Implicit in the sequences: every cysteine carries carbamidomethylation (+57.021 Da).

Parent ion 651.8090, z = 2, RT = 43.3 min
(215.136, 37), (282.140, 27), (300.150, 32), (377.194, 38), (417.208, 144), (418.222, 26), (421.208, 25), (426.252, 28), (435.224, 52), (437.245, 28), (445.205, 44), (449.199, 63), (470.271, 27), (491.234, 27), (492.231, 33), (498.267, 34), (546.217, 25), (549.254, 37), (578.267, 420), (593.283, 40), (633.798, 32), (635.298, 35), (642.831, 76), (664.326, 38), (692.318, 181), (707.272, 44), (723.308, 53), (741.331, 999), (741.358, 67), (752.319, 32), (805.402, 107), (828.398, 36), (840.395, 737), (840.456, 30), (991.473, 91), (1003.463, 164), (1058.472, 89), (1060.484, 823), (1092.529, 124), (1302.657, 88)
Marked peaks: y3 +AMR = 377.194, y4 +N = 491.234, y5 +S = 578.267, y6 +Y = 741.331, y7 +V = 840.395, y8 +Y = 1003.463, y9 +G = 1060.484, b3 +EIG = 300.150, y6-H2O = 723.308, b3-H2O = 282.140, b4-H2O = 445.205, a2 = 215.136
Peptide: EIGYVYSNAMR
How sure: 0.99
Elemental formula: C57H87N15O18S; Calculated monoisotopic mass: 1301.6074 Da; Precursor mass error: -3.0 ppm; Explained intensity: 68%; Backbone bonds with an ion: 7 of 10; Precursor neutral mass: 1301.603 Da; Order taken from the database: E1-I2, A9-R11

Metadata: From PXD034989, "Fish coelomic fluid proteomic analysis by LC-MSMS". The study characterises the proteome of rainbow trout coelomic fluid and looks for proteins that explain why salmonid eggs stay viable after ovulation. Coelomic fluid from three salmonid species was compared with ovarian fluid from non-salmonid fishes. Rainbow trout coelomic fluid was also fractionated by gel filtration and anion exchange, and the fractions that preserved egg viability were analysed. Protease for the digest: trypsin. The mass spectrometer used for acquisition was timsTOF Pro.